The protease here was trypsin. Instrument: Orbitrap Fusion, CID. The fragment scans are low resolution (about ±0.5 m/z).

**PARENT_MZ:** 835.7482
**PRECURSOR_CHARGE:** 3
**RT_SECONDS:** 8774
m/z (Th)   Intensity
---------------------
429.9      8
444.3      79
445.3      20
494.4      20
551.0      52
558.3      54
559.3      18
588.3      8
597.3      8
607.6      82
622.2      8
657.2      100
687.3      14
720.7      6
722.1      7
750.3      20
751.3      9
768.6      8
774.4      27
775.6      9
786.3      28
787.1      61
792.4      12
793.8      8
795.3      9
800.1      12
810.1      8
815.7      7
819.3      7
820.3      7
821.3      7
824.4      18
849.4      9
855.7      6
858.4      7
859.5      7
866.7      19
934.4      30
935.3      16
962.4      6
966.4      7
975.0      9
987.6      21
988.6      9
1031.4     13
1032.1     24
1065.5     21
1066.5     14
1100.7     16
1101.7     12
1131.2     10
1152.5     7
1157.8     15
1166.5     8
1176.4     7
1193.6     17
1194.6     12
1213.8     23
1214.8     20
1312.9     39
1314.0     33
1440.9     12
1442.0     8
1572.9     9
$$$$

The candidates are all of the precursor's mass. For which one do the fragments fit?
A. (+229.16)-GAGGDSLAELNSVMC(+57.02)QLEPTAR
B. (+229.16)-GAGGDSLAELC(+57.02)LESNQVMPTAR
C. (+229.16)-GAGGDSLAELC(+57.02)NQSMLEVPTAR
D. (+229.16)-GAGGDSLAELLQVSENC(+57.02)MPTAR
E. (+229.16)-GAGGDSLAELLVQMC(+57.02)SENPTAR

(+229.16)-GAGGDSLAELLVQMC(+57.02)SENPTAR, candidate E. Series b and y, matched ions: 8 for A, 7 for B, 8 for C, 11 for D and 17 for E.

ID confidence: 99%
Fragment ions:
- b12++, 657.2
- b11++, 607.6
- y4, 444.3
- y5, 558.3
- b10++, 551.0
- b12, 1312.9
- b12 13C, 1314.0
- y8, 934.4
- b14++, 786.3
- y7, 774.4
- b11, 1213.8
- b9, 987.6
- y9, 1065.5
- y4 13C, 445.3
- b11 13C, 1214.8
- b15++, 866.7
- y14++, 824.4
- y5 13C, 559.3
- y10, 1193.6
- b10, 1100.7
- y8 13C, 935.3
- y6, 687.3
- y9 13C, 1066.5
- b18++, 1031.4
- b10 13C, 1101.7
- b13, 1440.9
- y10 13C, 1194.6
- b9 13C, 988.6
- y7 13C, 775.6
- b21++, 1166.5
- b8++, 429.9
- b13 13C, 1442.0
- y10++, 597.3
- b8, 858.4
- y14-H2O++, 815.7
- y10-NH3, 1176.4